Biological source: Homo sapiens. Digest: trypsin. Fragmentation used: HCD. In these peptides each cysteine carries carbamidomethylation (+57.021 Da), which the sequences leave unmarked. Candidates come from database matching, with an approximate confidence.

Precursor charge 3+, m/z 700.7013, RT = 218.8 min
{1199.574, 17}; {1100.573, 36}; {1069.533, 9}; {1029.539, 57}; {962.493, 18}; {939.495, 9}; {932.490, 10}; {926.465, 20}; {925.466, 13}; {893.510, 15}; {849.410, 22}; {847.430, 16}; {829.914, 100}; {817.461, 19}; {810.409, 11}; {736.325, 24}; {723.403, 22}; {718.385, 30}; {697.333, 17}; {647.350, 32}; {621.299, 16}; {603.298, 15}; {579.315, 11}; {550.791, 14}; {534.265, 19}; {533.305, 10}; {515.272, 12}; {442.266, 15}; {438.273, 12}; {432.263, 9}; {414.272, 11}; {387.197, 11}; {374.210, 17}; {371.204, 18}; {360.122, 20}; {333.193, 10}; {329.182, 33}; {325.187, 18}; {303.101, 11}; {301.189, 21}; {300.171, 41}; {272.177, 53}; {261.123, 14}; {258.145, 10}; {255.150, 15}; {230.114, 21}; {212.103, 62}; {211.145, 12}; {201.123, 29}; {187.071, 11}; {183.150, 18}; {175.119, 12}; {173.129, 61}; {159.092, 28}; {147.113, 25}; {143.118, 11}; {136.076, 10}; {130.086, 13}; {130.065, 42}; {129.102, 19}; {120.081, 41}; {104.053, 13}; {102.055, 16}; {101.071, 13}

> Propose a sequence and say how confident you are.
ASAVLPPTCIQLLDSSNWK
Reliability: 99%

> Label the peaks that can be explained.
101.07 -> immonium Q, 129.10 -> y1-H2O, 130.09 -> y1-NH3, 147.11 -> y1, 159.09 -> immonium W, 212.10 -> b3-H2O, 230.11 -> b3, 258.15 -> SAV internal, 301.19 -> a4, 329.18 -> b4, 333.19 -> y2, 414.27 -> a5, 442.27 -> b5, 534.27 -> y4, 621.30 -> y5, 697.33 -> PPTCIQ internal, 736.33 -> y6, 829.91 -> y14(2+), 849.41 -> y7, 962.49 -> y8

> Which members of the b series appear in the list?
b3, b4 and b5.

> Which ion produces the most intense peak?
Assignment for m/z 829.914: y14(2+), i.e. the last 14 residues (PPTCIQLLDSSNWK), charge 2+.

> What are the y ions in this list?
y1, y2, y4, y5, y6, y7, y8 and y14.

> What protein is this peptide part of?
Cytoskeleton-associated protein 5 (CKAP5, Q14008), residues 596 to 614.